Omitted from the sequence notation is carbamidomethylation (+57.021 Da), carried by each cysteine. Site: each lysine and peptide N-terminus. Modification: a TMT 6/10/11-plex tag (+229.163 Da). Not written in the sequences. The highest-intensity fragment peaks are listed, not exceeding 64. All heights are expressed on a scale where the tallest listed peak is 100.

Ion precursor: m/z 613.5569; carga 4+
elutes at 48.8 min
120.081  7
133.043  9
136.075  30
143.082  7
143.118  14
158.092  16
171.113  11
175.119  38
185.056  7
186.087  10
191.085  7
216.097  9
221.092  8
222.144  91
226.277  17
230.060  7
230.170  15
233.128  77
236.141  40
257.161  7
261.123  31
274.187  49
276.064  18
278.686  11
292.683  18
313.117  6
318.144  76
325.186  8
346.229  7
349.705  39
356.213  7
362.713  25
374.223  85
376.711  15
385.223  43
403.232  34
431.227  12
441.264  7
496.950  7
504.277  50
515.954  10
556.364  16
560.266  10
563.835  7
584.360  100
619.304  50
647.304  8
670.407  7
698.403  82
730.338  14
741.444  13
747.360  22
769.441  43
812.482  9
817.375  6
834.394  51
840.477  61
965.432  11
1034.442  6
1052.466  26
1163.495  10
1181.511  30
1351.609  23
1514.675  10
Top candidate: GSPLNAAPYGIESMSQDTEVR
Match confidence: very strong
Mods: only the fixed ones; Theoretical neutral mass: 2450.1950 Da; Precursor error: +1.4 ppm; Intensity explained: 77%; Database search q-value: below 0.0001; Source protein: Tyrosine-protein phosphatase non-receptor type 1 (PTPN1, P18031); Protein positions: 351-371; Organism: Homo sapiens; Residues whose order the peaks leave open: G1-S2, P3-L4, G10-I11
Peak labels:
mz,ion
136.075,immonium Y
143.082,internal-AA
143.118,internal-GI-CO
158.092,y1-NH3+
171.113,internal-GI
175.119,y1+
186.087,internal-NA
216.097,internal-SQ
221.092,internal-YG
230.170,intact tag
233.128,internal-PY-CO
257.161,y2-NH3+
261.123,internal-PY
274.187,y2+
318.144,internal-PYG
325.186,internal-PLN
346.229,a2+
356.213,b2-H2O+
374.223,b2+
385.223,y3-H2O+
403.232,y3+
431.227,internal-PYGI
504.277,y4+
556.364,a4+
584.360,b4+
619.304,y5+
647.304,internal-PYGIES
670.407,a5+
698.403,b5+
730.338,y6-NH3+
741.444,a6+
747.360,y6+
769.441,b6+
812.482,a7+
817.375,y7-NH3+
834.394,y7+
840.477,b7+
965.432,y8+
1052.466,y9+
1163.495,y10-H2O+
1181.511,y10+
1351.609,y12+
1514.675,y13+

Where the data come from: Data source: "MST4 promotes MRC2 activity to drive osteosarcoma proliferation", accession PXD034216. Source species: Homo sapiens. The sample: strain: SaOS-2; material: osteosarcoma cells; tmt mix: MST4 overexpression and empty vector control, three replicates each. The digestion used trypsin. Note that the data were acquired on Orbitrap Fusion with HCD fragmentation.